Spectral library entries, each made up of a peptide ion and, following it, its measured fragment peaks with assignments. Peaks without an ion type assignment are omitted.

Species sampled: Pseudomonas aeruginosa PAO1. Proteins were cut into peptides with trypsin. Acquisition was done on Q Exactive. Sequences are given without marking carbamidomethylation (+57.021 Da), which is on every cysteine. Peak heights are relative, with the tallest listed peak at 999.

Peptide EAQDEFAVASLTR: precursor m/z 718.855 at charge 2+
101.071 252 imm Q
102.056 51 a1
120.081 350 imm F
157.109 50 y1-H2O
173.092 67 a2
175.119 214 y1
183.077 134 b2-H2O
201.087 45 b2
276.167 49 y2
311.136 362 b3-H2O
355.128 56 int. QDE-H2O
373.135 101 int. QDE
389.250 42 y3
426.160 323 b4-H2O
444.175 51 b4
463.181 42 int. DEFA
476.284 288 y4
547.320 721 y5
555.202 263 b5-H2O
609.812 159 y11-H2O++
646.388 576 y6
702.279 66 b6-H2O
773.318 49 b7-H2O
864.494 999 y8
993.535 334 y9
1108.562 614 y10
1236.620 59 y11
Confidence: 0.99

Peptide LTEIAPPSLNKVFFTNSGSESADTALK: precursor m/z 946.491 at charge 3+
197.127 179 b2-H2O
213.085 34 int. TE-H2O
215.138 116 b2
231.095 79 int. TE
243.132 21 int. EI
260.195 25 y2
268.163 62 int. TAL-H2O
286.174 33 int. TAL
326.170 327 b3-H2O
331.232 56 y3
344.181 344 b3
415.217 252 int. TEIA
429.267 84 a4
432.280 110 y4
457.268 117 b4
500.303 70 a5
509.269 28 int. PPSLN
510.285 96 b5-H2O
528.298 87 b5
637.366 125 int. PPSLNK
705.369 87 y7
978.471 124 y10
1058.527 29 y20++
1065.503 128 y11
1107.047 82 y21++
1146.591 112 y22-H2O++
1147.056 94 y22-NH3++
1155.582 999 y22++
1179.555 115 y12
1182.573 27 y23-NH3++
1191.096 144 y23++
1247.627 24 y24++
1280.597 135 y13
1427.646 103 y14
1574.735 151 y15
1673.771 58 y16
Confidence: 0.99